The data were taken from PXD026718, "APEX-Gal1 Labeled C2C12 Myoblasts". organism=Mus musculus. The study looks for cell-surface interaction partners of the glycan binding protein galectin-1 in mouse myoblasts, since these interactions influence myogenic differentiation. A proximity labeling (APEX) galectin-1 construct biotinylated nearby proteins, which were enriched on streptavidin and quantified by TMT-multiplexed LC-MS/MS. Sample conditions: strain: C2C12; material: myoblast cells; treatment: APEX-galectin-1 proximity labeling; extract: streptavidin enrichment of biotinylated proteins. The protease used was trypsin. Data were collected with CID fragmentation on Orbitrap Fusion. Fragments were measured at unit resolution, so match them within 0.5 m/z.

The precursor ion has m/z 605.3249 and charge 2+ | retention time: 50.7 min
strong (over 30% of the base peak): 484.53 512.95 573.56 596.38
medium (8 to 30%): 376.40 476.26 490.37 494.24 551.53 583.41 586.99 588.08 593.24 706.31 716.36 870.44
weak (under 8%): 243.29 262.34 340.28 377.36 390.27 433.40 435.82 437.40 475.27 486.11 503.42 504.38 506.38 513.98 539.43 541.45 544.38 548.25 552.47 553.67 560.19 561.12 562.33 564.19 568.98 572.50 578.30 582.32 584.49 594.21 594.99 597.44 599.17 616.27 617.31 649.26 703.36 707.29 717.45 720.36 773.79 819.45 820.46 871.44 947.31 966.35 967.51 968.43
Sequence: GGAGPPGPEGGK[TMT6plex] (almost certain)
Modifications: a TMT 6/10/11-plex tag on K12; Elemental formula: C49[13C]4H85N14[15N]O17; From protein: Collagen alpha-1(III) chain (Col3a1, P08121); Protein positions: 695-706
Fragment assignments: {"b5": 340.28, "y1": 376.40, "y2": 433.40, "b7-H2O": 476.26, "y8++": 484.53, "y3": 490.37, "b7": 494.24, "y9++": 512.95, "parent-H2O++": 596.38, "y5": 716.36, "y5 iso1": 717.45, "b9": 720.36, "y7": 870.44, "y7 iso1": 871.44, "y8": 967.51, "y8 iso1": 968.43}